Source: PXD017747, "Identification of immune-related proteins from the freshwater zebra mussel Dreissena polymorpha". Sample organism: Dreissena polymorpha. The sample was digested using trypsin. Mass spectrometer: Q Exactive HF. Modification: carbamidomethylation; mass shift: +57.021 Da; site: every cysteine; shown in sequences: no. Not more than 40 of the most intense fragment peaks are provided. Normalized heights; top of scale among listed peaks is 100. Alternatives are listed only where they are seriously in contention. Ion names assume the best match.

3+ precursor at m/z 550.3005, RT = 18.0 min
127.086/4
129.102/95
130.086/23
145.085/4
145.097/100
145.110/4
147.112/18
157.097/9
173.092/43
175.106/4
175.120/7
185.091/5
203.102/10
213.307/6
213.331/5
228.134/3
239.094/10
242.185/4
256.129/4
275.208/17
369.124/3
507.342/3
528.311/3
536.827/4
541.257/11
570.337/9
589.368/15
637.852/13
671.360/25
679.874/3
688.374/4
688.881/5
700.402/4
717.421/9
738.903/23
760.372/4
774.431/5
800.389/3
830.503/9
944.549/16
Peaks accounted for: 147.112 = y1, 275.208 = y2, 589.368 = y5, 717.421 = y6, 830.503 = y7, 944.549 = y8, 536.827 = y9++, 637.852 = y11++, 688.374 = y12++, 738.903 = y13++, 774.431 = y14++, 173.092 = b2, 129.102 = y1-H2O, 130.086 = y1-NH3, 700.402 = y6-NH3, 528.311 = y9-NH3++, 679.874 = y12-NH3++, 256.129 = b3-H2O, 145.097 = a2, 175.106 = int(TT-CO), 185.091 = int(TT-H2O), 203.102 = int(TT), 228.134 = int(NL), 242.185 = int(LK), 688.881 = y12++ M+1
Shortlist:
  TATTSDKNLQNSLKK (prob. 99%)
Elemental formula: C68H121N21O26; Error: +0.3 ppm; Share of listed intensity explained: 80%; Backbone bonds with an ion: 11 of 14; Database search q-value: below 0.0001; Source protein: Transcription factor BTF3 (DPMN_192604, A0A9D3Y508); Protein positions: 33-47; Measured neutral mass: 1647.880 Da; Order not fixed by the main ion series: S5-D6, N11-L13